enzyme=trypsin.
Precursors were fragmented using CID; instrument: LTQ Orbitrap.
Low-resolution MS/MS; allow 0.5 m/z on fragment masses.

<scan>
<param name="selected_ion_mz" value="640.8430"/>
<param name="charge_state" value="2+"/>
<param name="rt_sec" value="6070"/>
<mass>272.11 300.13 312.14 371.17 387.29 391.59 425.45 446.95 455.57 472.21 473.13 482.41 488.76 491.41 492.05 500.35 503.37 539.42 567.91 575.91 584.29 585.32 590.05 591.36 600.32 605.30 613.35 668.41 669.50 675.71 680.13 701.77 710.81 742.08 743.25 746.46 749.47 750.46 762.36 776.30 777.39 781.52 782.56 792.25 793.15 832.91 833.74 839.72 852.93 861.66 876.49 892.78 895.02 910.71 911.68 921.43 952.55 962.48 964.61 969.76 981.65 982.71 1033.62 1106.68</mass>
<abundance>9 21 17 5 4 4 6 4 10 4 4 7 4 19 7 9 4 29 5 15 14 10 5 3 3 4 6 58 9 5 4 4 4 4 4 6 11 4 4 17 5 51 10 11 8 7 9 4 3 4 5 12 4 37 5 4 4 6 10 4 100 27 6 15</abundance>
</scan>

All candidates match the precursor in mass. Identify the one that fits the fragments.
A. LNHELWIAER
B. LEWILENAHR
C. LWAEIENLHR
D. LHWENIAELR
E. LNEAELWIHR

Choice C, LWAEIENLHR. b and y ions matched in the spectrum: 4 for A, 5 for B, 18 for C, 5 for D and 5 for E.

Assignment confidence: 99%
Identified fragments: 300.13 [b2+], 312.14 [y2+], 371.17 [b3+], 425.45 [y3+], 491.41 [y8++], 500.35 [b4+], 539.42 [y4+], 613.35 [b5+], 668.41 [y5+], 669.50 [y5+ isotope], 781.52 [y6+], 782.56 [y6+ isotope], 910.71 [y7+], 911.68 [y7+ isotope], 952.55 [b8-NH3+], 964.61 [y8-NH3+], 981.65 [y8+], 982.71 [y8+ isotope], 1106.68 [b9+]